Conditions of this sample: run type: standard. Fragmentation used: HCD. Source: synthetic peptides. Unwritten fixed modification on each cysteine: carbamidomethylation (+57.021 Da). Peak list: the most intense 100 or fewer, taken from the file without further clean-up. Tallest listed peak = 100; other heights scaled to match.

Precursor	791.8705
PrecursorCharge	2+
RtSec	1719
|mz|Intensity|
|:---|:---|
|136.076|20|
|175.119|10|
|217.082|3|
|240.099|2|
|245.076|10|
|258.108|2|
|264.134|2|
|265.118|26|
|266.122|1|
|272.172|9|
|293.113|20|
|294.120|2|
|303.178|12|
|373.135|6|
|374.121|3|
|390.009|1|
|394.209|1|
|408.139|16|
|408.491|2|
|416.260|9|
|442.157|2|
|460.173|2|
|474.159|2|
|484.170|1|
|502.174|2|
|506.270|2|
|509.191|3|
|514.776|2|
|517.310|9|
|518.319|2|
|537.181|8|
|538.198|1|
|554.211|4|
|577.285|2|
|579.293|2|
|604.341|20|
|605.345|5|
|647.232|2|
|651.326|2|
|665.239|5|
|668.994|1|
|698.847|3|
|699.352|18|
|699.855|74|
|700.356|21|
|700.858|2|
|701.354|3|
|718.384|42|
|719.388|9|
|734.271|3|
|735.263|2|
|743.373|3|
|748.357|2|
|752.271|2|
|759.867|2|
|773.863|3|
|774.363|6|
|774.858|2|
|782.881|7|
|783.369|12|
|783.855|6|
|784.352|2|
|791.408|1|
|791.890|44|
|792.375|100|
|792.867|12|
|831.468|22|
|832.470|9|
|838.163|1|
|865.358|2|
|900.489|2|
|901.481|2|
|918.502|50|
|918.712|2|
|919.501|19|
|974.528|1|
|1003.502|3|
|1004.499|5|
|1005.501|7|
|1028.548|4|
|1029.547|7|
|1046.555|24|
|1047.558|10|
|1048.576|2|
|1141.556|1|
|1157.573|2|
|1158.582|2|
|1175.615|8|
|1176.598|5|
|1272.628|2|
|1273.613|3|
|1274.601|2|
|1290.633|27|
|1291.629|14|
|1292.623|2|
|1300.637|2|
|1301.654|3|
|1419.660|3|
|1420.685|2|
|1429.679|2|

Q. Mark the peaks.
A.
918.502: y8+
718.384: y6+
1290.633: y11+
265.118: a2+
1046.555: y9+
831.468: y7+
293.113: b2+
136.076: Y immonium
604.341: y5+
919.501: y8+ isotope
408.139: b3+
1291.629: y11+ isotope
303.178: y2+
245.076: internal ED
1047.558: y9+ isotope
175.119: y1+
832.470: y7+ isotope
719.388: y6+ isotope
517.310: y4+
416.260: y3+
1175.615: y10+
537.181: b4+
373.135: internal DEQ
665.239: b5+
605.345: y5+ isotope
1028.548: y9-H2O+
509.191: a4+
1273.613: y11-NH3+
217.082: internal ED-CO
374.121: internal EDE
1419.660: y12+
734.271: b6-H2O+
901.481: y8-NH3+
502.174: internal EDEQ
752.271: b6+
1272.628: y11-H2O+
258.108: internal EQ
647.232: b5-H2O+
240.099: internal EQ-H2O
514.776: y9-H2O++
579.293: y10-H2O++
865.358: b7+
900.489: y8-H2O+
1292.623: y11+ 2nd isotope
266.122: a2+ isotope

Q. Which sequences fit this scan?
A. YEDEQSLNSTLQR, 99%

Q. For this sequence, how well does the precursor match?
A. Computed m/z 791.8708, giving -0.4 ppm error.

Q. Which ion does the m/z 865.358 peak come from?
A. m/z 865.358 is assigned as b7+, that is, the first 7 residues (YEDEQSL), charge 1+.